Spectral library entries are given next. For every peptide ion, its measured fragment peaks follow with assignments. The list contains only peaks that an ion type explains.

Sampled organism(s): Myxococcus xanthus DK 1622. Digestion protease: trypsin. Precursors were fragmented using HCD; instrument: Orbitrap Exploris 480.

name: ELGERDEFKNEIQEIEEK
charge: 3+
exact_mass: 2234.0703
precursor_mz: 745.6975
ms2:
  - [258.145, 0.29, "y2-H2O"]
  - [276.155, 0.41, "y2"]
  - [371.192, 0.16, "internal EIQ"]
  - [387.188, 0.13, "y3-H2O"]
  - [405.199, 0.13, "y3"]
  - [601.278, 0.19, "b10-NH3^2+"]
  - [609.791, 0.24, "b10^2+"]
  - [630.334, 0.14, "y10^2+"]
  - [647.317, 0.19, "y5"]
  - [665.801, 0.13, "b11-NH3^2+"]
  - [674.312, 0.39, "b11^2+"]
  - [700.326, 0.14, "b6"]
  - [703.861, 0.16, "y11^2+"]
  - [730.856, 0.13, "b12^2+"]
  - [739.688, 1.00, "parent-H2O^3+"]
  - [758.359, 0.18, "y6-NH3"]
  - [775.380, 0.40, "y6"]
  - [829.370, 0.27, "b7"]
  - [859.408, 0.20, "b14^2+"]
  - [888.469, 0.37, "y7"]
  - [958.422, 0.23, "b8-H2O"]
  - [976.441, 0.37, "b8"]
  - [980.467, 0.29, "b16^2+"]
  - [996.980, 0.19, "y16^2+"]
  - [1017.507, 0.29, "y8"]
  - [1044.998, 0.13, "b17^2+"]
  - [1104.531, 0.22, "b9"]
  - [1131.550, 0.47, "y9"]
How sure: 99%

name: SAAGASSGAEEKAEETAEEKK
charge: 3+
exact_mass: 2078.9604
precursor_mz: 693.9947
ms2:
  - [269.125, 0.09, "b4-H2O"]
  - [275.209, 0.08, "y2"]
  - [287.135, 0.09, "b4"]
  - [303.131, 0.02, "internal GASS"]
  - [330.178, 0.04, "a5"]
  - [340.162, 0.08, "b5-H2O"]
  - [358.172, 0.06, "b5"]
  - [404.251, 0.02, "y3"]
  - [445.201, 0.03, "b6"]
  - [533.296, 0.03, "y4"]
  - [617.625, 0.05, "y18^3+"]
  - [641.306, 0.19, "y19^3+"]
  - [646.327, 0.03, "y11^2+"]
  - [687.993, 0.05, "parent-H2O^3+"]
  - [688.316, 0.06, "parent-NH3^3+"]
  - [705.377, 0.05, "y6"]
  - [746.361, 0.07, "y13^2+"]
  - [774.874, 0.21, "y14^2+"]
  - [818.387, 0.32, "y15^2+"]
  - [834.425, 0.05, "y7"]
  - [853.388, 0.04, "y16-NH3^2+"]
  - [861.905, 0.89, "y16^2+"]
  - [888.416, 0.04, "y17-H2O^2+"]
  - [897.423, 0.24, "y17^2+"]
  - [925.934, 0.94, "y18^2+"]
  - [952.449, 0.03, "y19-H2O^2+"]
  - [952.951, 0.07, "y19-H2O^2+ M+1"]
  - [961.453, 1.00, "y19^2+"]
  - [1034.506, 0.07, "y9"]
  - [1162.596, 0.04, "y10"]
How sure: 99%